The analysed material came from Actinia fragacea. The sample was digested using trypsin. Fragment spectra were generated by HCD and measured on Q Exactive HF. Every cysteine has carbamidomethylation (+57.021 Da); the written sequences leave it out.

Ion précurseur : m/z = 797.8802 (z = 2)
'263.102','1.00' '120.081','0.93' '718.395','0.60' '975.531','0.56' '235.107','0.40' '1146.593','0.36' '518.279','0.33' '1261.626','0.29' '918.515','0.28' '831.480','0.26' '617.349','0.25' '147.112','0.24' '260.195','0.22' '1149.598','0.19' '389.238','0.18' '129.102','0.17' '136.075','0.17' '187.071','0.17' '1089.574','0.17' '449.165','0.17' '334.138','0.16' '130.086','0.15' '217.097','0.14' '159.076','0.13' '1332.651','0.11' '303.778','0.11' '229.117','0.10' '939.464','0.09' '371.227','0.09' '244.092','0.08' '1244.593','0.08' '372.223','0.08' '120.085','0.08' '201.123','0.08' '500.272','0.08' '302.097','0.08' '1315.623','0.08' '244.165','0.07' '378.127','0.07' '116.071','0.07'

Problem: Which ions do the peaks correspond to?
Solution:
m/z 147.112: y1
m/z 260.195: y2
m/z 389.238: y3
m/z 518.279: y4
m/z 617.349: y5
m/z 718.395: y6
m/z 831.480: y7
m/z 918.515: y8
m/z 975.531: y9
m/z 1089.574: y10
m/z 1146.593: y11
m/z 1261.626: y12
m/z 1332.651: y13
m/z 263.102: b2
m/z 334.138: b3
m/z 449.165: b4
m/z 129.102: y1-H2O
m/z 130.086: y1-NH3
m/z 371.227: y3-H2O
m/z 500.272: y4-H2O
m/z 1244.593: y12-NH3
m/z 1315.623: y13-NH3
m/z 235.107: a2
m/z 159.076: int. DA-CO
m/z 187.071: int. DA
m/z 201.123: int. SI
m/z 229.117: int. VE
m/z 244.092: int. ADG
m/z 302.097: int. DAD
m/z 120.081: Imm-F

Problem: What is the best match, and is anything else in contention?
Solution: FDADGNGSITVEELK
Confidence in the match: high
Competing matches: nothing close

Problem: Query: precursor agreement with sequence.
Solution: The computed m/z is 797.8834; the error is therefore -4.0 ppm.

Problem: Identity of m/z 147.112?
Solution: For m/z 147.112, the assignment is y1: the last residue (K), charge 1+.